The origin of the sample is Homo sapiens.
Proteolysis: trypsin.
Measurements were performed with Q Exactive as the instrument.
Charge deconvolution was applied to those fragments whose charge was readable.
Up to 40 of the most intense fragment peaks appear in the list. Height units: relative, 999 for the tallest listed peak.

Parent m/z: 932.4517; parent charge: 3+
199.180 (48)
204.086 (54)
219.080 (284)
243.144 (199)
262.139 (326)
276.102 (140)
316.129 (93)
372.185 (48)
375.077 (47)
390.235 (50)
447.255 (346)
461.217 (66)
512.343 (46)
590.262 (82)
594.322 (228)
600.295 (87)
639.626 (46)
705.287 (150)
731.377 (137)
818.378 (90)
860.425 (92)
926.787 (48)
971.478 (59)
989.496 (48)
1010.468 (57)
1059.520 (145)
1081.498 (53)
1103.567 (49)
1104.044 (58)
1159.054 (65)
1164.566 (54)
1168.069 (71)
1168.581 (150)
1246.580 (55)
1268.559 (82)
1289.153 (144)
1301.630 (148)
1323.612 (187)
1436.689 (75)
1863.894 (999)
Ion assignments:
262.139  y(2) +DK
390.235  y(3) +K
447.255  y(4) +G
594.322  y(5) +F
731.377  y(6) +H
1010.468  y(8) +QE[Cation:Na]
1081.498  y(9) +A
1323.612  y(11) +NQ
1436.689  y(12) +L
989.496  y(16)^2
1168.069  y(19)^2 +EDL
1289.153  y(22)^2 +GGK
219.080  b(2) +SM
276.102  b(3) +G
461.217  b(5) +GK
590.262  b(6) +E
705.287  b(7) +D
818.378  b(8) +L
1246.580  b(11) +IWE
1159.054  y(19)-18^2
926.787  parent-17^3
243.144  internal GGK
316.129  internal WE
372.185  internal GGKE
1168.581  y(19)^2 isotope
Candidates, best first:
#1 SMGGKEDLIWELLNQAQEHFGKDK with a sodium ion in place of a proton (+21.982 Da); the site is not settled | 90%
Source protein: Serotransferrin (TF, P02787)
Organism: Homo sapiens
Observed mass: 2794.333 Da